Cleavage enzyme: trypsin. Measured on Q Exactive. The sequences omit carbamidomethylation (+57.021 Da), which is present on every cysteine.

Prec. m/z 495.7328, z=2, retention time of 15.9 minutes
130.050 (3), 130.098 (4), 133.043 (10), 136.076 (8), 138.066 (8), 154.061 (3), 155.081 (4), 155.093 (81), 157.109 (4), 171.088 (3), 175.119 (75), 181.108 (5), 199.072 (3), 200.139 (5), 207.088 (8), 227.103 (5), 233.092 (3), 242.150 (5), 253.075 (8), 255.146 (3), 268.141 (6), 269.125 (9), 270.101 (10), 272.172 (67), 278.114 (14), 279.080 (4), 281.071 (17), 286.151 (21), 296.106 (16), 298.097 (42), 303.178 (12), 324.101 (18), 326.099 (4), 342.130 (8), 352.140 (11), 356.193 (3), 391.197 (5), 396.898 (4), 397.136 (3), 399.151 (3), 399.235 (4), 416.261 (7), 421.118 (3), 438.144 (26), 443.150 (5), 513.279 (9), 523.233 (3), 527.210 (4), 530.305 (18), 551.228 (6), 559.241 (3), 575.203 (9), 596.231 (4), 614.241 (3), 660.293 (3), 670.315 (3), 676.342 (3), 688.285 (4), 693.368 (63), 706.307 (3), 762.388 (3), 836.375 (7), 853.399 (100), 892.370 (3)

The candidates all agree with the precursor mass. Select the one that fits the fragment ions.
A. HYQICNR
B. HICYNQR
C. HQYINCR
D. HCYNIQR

D: HCYNIQR. Ion types: b and y; matched: 2 for A, 4 for B, 2 for C and 9 for D.

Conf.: 99%
Peak annotations:
133.043 → imm C(cam)
136.076 → imm Y
157.109 → y1-H2O+
175.119 → y1+
242.150 → int IQ
270.101 → a2+
278.114 → int YN
286.151 → y2-NH3+
296.106 → int CY-CO
298.097 → b2+
303.178 → y2+
324.101 → int CY
356.193 → int NIQ
391.197 → int YNI
399.235 → y3-NH3+
416.261 → y3+
438.144 → int CYN
443.150 → b3-H2O+
513.279 → y4-NH3+
530.305 → y4+
551.228 → int CYNI
575.203 → b4+
660.293 → a5+
676.342 → y5-NH3+
688.285 → b5+
693.368 → y5+
836.375 → y6-NH3+
853.399 → y6+